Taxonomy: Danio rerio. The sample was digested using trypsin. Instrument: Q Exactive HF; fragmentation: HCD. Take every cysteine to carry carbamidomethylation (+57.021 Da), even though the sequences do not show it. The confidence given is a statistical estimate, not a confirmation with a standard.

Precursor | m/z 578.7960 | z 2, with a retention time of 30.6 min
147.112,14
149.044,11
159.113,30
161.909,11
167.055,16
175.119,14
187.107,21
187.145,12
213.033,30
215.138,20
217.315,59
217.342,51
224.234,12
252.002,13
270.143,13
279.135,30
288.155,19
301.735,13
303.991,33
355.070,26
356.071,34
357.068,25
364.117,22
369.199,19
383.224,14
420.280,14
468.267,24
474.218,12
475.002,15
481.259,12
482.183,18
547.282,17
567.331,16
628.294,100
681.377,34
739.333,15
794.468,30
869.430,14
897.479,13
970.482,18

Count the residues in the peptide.
11 amino acid residues.

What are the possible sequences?
SVTLQPGPDDK, high

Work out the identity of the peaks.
[(628.294, "y6"), (159.113, "a2"), (187.107, "b2"), (288.155, "b3"), (482.183, "int. PGPDD"), (970.482, "y9"), (383.224, "b4-H2O"), (869.430, "y8"), (147.112, "y1"), (270.143, "b3-H2O"), (474.218, "y4")]